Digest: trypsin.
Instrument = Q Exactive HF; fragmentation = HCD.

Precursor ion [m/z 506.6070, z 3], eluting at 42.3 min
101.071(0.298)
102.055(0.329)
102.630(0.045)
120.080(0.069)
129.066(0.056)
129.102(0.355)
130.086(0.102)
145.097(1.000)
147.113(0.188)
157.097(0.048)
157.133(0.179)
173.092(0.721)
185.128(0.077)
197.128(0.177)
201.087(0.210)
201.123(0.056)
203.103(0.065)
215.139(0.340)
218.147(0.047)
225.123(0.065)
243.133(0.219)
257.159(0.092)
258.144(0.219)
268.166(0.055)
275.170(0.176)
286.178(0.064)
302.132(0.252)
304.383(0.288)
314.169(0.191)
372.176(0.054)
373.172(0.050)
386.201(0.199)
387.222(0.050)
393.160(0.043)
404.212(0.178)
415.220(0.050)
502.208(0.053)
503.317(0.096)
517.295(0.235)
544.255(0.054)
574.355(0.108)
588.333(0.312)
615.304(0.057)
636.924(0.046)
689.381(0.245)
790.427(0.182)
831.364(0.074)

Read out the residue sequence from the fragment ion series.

The precursor sits at m/z 506.6070 with charge 3+, so the neutral mass is 1516.799 Da.

Reading the y ions from the C-terminus, with water plus a proton (19.018) as the start:
y1 147.113: +128.095 = K
y2 275.170: +128.057 = Q
y3 404.212: +129.042 = E
y4 517.295: +113.083 = L/I
y5 588.333: +71.038 = A
y6 689.381: +101.048 = T
y7 790.427: +101.046 = T
The gap from the last y ion to the whole peptide (MH+) is 727.38, which corresponds to a gap, not read here

b series, N-terminal residue first, counted from a proton (1.007):
b2 173.092: +172.085 = possibly A + T
b3 302.132: +129.040 = E
b4 415.220: +113.088 = L/I
b5 544.255: +129.035 = E
b6 615.304: +71.049 = A

b 615.304 plus y 790.427 differs from the neutral mass plus two protons by 113.08 = L/I

These steps get as far as <gap 172.085>ELEALTTALEQK, leaving the gaps open. L is written for L/I.

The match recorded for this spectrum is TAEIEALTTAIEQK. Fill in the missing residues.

172.085 Da is TA, whose residues add up to 172.085.
Calculated mass 1516.798 Da; observed 1516.799 Da.

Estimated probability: 0.99
Ion assignments:
147.113	y1
275.170	y2
404.212	y3
517.295	y4
588.333	y5
689.381	y6
790.427	y7
173.092	b2
302.132	b3
415.220	b4
544.255	b5
615.304	b6
129.102	y1-H2O
130.086	y1-NH3
257.159	y2-H2O
258.144	y2-NH3
386.201	y3-H2O
145.097	a2
387.222	a4
157.133	AL-CO internal
185.128	AL internal
197.128	LT-H2O internal
201.087	AE internal
203.103	TT internal
215.139	LT internal
225.123	EI-H2O internal
243.133	EI internal
314.169	AEI internal
372.176	EIE internal
101.071	immonium Q
102.055	immonium E